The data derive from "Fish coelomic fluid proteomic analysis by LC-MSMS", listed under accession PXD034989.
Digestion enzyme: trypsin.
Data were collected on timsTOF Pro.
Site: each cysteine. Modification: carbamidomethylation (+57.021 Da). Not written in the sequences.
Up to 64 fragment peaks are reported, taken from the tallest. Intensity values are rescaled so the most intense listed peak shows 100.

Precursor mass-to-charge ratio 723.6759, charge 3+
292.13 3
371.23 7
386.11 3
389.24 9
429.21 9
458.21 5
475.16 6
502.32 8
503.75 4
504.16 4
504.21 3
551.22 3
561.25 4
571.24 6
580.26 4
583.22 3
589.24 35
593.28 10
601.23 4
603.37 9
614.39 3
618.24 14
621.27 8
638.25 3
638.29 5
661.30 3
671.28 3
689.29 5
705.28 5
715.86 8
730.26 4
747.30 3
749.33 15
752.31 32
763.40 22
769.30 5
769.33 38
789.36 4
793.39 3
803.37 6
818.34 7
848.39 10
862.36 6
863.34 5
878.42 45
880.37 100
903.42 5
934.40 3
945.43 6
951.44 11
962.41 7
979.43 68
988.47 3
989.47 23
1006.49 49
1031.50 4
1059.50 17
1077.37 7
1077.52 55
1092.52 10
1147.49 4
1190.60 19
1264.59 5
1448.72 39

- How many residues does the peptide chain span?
  The peptide is 18 residues long.

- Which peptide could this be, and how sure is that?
  MPLSCYQVLAQDCTIELK
Reliability: 90%

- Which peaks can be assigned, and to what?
  m/z 880.37: b7
m/z 979.43: b8
m/z 1077.52: y9
m/z 1006.49: y8
m/z 878.42: y7
m/z 589.24: b5
m/z 752.31: b6
m/z 989.47: y8-17
m/z 763.40: y6
m/z 1190.60: y10
m/z 749.33: internal-PLSCYQ
m/z 951.44: a8
m/z 1092.52: b9
m/z 429.21: b4
m/z 389.24: y3
m/z 603.37: y5
m/z 502.32: y4
m/z 621.27: internal-PLSCY
m/z 962.41: b8-17
m/z 371.23: y3-18
m/z 571.24: b5-18
m/z 475.16: internal-AQDC
m/z 862.36: b7-18
m/z 863.34: b7-17
m/z 458.21: internal-PLSC
m/z 503.75: y8(2+)
m/z 561.25: a5
m/z 504.21: internal-CTIE
m/z 988.47: y8-18
m/z 551.22: internal-CYQV
m/z 292.13: internal-YQ

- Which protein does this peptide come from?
  Phosvitin (A0A8K9UXD9, Oncorhynchus mykiss), residues 1416 to 1433 (shared; other genes: 18).

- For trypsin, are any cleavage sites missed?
  There are none.

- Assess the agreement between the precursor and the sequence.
  Calculated m/z 723.6845 implies an error of -11.8 ppm.

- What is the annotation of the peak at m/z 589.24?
  The peak at m/z 589.24 is the ion b5, which here means the first 5 residues (MPLSC), charge 1+.